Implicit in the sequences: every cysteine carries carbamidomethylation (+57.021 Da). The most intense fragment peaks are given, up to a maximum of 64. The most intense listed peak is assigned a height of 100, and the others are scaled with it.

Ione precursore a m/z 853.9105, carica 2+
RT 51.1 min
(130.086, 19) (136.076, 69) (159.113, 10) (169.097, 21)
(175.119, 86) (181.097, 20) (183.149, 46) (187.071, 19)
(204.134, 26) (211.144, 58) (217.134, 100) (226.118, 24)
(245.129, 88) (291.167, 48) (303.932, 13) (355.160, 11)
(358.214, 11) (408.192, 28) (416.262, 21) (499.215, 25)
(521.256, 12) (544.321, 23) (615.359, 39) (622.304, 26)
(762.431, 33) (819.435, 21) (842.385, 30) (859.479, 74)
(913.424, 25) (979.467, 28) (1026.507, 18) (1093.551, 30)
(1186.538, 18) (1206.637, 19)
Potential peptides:
1) LPFYCLAGYTTESGK [99%]
Mods: only the fixed ones
Calculated monoisotopic mass: 1705.8022 Da
Precursor error: +2.5 ppm
Share of listed intensity explained: 36%
Backbone bonds with an ion: 9 of 14
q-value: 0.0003
From protein: Coagulation factor XIII B chain (F13B, A0A9L0S2P1)
Residues whose order the peaks leave open: L1-P2, Y4-C5, G8-Y9, T11-E12, G14-K15
Ions assigned: {"130.086": "y1-NH3", "136.076": "immonium Y", "183.149": "a2", "204.134": "y2", "211.144": "b2", "291.167": "y3", "358.214": "b3", "408.192": "int(PFY)", "521.256": "y5", "622.304": "y6", "842.385": "y8", "913.424": "y9", "1026.507": "y10"}

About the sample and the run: Sampled organism(s): Equus caballus. Recorded for this sample: material: synovial fluid; health: osteochondrosis; extract: ProteoMiner low-abundance protein enrichment, on-bead tryptic digest. The protease used was trypsin. Data were collected on Q Exactive.